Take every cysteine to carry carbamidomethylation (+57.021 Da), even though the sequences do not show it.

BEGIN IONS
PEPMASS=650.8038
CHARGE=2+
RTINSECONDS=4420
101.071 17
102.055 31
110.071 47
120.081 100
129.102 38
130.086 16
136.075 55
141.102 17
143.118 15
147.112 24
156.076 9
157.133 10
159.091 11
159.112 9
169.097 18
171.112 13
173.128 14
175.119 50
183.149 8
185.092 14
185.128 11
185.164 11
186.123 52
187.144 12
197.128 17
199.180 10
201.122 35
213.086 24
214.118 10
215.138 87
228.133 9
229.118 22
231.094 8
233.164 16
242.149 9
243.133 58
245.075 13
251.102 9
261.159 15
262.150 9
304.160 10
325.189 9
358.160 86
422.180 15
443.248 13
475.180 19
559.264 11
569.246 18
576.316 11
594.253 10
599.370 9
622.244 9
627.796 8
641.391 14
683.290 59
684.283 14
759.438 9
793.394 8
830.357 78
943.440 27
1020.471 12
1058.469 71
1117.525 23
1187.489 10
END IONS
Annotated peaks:
mz,ion
175.119,y(1)
262.150,y(2)
422.180,y(3)
569.246,y(4)
683.290,y(5)
830.357,y(6)
943.440,y(7)
1058.469,y(8)
594.253,y(9)++
243.133,b(2)
358.160,b(3)
215.138,a(2)
201.122,int(DL-CO)
229.118,int(DL)
233.164,int(LF-CO)
245.075,int(ED)
261.159,int(LF)
102.055,immonium E
120.081,immonium F
Interpretation: LEDLFNFCSR
Estimated confidence: 0.99
Chemical formula: C57H85N15O18S; Calculated mass: 1299.5918 Da; Precursor mass error: +1.0 ppm; Matched intensity: 53%; Bond coverage: 9 of 9; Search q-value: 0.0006; Specificity: one end was not made by the enzyme

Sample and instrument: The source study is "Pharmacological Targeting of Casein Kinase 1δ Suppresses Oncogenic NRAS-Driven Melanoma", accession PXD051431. The sample comes from Homo sapiens. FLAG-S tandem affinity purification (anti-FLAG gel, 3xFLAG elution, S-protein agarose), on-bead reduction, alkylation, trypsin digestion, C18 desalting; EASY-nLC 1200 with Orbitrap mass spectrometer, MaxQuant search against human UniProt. Proteins were proteolysed with trypsin. Data were collected with HCD fragmentation on Q Exactive.